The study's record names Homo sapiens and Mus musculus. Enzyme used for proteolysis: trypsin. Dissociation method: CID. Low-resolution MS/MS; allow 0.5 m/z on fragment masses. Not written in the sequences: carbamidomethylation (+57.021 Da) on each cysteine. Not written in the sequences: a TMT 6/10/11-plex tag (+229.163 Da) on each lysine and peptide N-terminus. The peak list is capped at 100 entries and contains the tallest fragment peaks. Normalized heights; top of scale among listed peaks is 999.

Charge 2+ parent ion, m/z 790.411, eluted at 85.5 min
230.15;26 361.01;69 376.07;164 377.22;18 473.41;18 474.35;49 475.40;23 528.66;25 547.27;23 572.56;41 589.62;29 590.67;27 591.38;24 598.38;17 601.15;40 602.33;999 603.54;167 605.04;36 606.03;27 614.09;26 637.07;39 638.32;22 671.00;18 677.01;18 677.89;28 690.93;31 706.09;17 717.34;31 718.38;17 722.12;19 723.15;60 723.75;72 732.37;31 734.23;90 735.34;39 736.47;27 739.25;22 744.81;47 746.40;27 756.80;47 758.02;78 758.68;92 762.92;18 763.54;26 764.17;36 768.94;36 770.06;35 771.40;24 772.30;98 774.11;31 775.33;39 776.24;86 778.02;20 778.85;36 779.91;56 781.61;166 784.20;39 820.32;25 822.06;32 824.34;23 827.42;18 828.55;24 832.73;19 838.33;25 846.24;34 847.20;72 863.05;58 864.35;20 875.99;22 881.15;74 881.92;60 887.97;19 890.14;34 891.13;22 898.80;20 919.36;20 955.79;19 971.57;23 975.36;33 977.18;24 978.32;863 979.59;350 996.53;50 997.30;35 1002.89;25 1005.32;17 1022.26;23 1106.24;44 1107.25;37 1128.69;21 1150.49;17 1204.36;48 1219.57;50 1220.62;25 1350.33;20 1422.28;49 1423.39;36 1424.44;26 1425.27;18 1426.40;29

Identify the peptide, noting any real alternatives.
MLMEEDPEK
Match probability: 98%
Not ruled out: none in contention

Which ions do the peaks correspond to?
  361.01 b1+
  376.07 y1+
  377.22 y1+ 13C
  474.35 b2+
  602.33 y3+
  717.34 y4+
  718.38 y4+ 13C
  734.23 b4+
  735.34 b4+ 13C
  781.61 p-H2O++
  975.36 y6+
  978.32 b6+
  1106.24 y7+
  1107.25 y7+ 13C
  1204.36 b8+
  1219.57 y8+
  1220.62 y8+ 13C

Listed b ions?
b1, b2, b4, b6 and b8.

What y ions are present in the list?
y1, y3, y4, y6, y7 and y8.

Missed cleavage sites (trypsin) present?
No missed cleavages.